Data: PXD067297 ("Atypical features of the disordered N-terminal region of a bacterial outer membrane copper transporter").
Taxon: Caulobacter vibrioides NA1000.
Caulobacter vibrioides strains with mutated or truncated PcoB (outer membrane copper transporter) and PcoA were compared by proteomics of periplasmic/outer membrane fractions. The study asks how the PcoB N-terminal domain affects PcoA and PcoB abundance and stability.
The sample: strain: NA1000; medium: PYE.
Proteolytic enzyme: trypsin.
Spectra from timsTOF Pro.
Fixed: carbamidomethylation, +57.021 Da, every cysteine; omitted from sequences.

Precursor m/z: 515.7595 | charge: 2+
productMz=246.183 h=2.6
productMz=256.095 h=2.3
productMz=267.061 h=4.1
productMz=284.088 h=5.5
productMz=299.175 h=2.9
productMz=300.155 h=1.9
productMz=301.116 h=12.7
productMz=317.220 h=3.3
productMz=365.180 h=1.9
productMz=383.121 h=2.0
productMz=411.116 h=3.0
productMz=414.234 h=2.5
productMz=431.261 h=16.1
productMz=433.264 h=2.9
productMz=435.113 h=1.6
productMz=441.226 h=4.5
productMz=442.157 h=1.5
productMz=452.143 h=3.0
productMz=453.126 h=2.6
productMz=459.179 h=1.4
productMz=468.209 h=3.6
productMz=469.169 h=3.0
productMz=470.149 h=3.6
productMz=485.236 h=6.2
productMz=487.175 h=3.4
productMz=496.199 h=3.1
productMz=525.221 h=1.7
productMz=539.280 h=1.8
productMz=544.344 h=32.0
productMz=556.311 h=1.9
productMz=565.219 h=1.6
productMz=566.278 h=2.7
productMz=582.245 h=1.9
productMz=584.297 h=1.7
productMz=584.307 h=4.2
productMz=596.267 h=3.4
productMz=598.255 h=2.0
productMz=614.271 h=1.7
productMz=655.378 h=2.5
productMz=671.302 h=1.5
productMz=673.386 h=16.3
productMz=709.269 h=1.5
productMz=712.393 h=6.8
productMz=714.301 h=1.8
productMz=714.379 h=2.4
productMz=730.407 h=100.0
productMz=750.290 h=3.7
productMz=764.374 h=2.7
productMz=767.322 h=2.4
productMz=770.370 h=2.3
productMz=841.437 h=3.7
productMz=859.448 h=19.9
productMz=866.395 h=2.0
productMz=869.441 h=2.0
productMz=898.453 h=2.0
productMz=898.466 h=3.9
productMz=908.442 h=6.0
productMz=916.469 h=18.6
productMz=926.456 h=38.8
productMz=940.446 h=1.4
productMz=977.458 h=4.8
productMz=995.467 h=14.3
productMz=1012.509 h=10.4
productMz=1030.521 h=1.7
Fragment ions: y2 = 246.183, b3-NH3 = 284.088, internal GEI = 300.155, b3 = 301.116, y3 = 317.220, y4-NH3 = 414.234, y4 = 431.261, a5 = 459.179, b5-H2O = 469.169, b5-NH3 = 470.149, b5 = 487.175, y5 = 544.344, b6-H2O = 582.245, y6-H2O = 655.378, y6 = 673.386, y7-H2O = 712.393, b7 = 714.301, y7 = 730.407, b8-H2O = 767.322, y8-H2O = 841.437, y8 = 859.448, b9-H2O = 866.395, y9-H2O = 898.466, y9 = 916.469
Possible sequences: {"NGEGEINAVK": "almost certain, 99%"}
Modifications: none
Elemental formula: C42H71N13O17
Calculated mass: 1029.5091 Da
Share of listed intensity explained: 62%
Backbone bonds with an ion: 8 of 9
From protein: TonB-dependent receptor (CCNA_01859, A0A0H3C8C8)
Location: 106-115
Precursor neutral mass: 1029.504 Da
Order not fixed by the main ion series: V9-K10